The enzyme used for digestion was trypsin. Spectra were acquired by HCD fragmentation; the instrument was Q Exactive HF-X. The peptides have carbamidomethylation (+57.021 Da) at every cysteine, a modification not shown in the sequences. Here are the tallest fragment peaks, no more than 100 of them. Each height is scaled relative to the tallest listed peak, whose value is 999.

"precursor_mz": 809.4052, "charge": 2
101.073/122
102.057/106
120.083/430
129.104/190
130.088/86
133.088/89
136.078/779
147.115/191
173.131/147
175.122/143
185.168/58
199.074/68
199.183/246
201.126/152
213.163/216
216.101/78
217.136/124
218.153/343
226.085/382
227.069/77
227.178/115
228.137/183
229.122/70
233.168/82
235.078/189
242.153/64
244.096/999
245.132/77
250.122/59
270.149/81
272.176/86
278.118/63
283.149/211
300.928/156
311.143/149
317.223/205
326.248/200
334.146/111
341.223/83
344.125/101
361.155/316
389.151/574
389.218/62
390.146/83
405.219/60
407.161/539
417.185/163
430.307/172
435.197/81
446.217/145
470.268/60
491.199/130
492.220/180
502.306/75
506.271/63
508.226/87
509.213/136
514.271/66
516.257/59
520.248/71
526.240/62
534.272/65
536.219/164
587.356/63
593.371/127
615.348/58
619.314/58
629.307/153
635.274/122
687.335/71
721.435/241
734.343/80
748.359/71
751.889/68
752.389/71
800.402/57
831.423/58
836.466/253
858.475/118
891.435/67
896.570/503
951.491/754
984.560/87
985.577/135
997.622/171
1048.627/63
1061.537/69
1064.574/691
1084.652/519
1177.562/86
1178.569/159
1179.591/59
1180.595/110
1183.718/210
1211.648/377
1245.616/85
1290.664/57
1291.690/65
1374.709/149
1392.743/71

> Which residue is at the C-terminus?
Residue: lysine (K).

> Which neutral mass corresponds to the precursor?
1616.796 Da, obtained as 2 × (m/z − 1.00728).

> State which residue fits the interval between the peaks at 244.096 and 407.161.
Between the peaks lies a gap of 163.065, matching tyrosine (Y), for which the residue mass is 163.063.

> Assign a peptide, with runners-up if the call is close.
ENYFLDDGAYLVAK
Chance of being right: 0.99

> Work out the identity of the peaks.
102.057  a1
120.083  imm F
129.104  y1-H2O
130.088  y1-NH3
136.078  imm Y
147.115  y1
185.168  int(LV-CO)
201.126  y2-NH3
213.163  int(LV)
216.101  a2
218.153  y2
226.085  b2-H2O
227.069  b2-NH3
229.122  int(LD)
244.096  b2
250.122  int(NY-CO)
278.118  int(NY)
283.149  int(YF-CO)
311.143  int(YF)
317.223  y3
389.151  b3-H2O
405.219  int(GAYL)
407.161  b3
430.307  y4
536.219  b4-H2O
593.371  y5
721.435  y7
800.402  precursor-H2O++
836.466  y8
951.491  y9
1064.574  y10
1211.648  y11
1374.709  y12